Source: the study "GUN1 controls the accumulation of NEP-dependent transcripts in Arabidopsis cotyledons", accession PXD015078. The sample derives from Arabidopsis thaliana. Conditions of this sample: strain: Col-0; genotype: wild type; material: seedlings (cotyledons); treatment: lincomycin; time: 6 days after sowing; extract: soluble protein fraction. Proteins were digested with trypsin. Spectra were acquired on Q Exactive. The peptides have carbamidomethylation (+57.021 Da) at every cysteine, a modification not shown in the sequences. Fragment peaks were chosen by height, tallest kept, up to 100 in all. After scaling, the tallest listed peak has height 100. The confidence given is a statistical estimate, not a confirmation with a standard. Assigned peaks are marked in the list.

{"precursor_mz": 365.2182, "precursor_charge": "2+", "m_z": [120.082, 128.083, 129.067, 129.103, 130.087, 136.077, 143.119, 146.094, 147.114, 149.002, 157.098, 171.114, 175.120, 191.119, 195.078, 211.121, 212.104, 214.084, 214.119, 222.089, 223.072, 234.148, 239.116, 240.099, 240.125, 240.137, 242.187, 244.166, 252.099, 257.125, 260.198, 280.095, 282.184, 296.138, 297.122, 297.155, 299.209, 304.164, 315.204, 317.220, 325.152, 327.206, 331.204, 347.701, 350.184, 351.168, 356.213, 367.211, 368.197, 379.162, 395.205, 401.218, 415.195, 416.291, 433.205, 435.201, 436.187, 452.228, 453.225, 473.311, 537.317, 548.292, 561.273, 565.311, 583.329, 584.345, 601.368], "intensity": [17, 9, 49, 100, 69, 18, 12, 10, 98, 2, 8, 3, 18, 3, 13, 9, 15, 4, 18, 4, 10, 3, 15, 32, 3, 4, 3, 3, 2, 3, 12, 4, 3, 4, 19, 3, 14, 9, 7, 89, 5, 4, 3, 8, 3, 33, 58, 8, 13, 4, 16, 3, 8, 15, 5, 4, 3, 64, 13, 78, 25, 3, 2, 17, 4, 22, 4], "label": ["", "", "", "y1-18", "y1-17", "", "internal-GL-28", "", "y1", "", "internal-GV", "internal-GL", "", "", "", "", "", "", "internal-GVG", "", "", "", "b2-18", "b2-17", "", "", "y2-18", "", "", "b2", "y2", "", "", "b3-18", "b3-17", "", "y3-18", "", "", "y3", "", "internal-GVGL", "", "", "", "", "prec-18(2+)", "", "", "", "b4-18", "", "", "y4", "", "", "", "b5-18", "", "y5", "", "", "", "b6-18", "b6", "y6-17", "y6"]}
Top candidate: QQGVGLK, 0.99
PTMs: none; Chemical formula: C31H56N10O10; Calculated monoisotopic mass: 728.4181 Da; Observed mass: 728.422 Da; Order taken from the database: none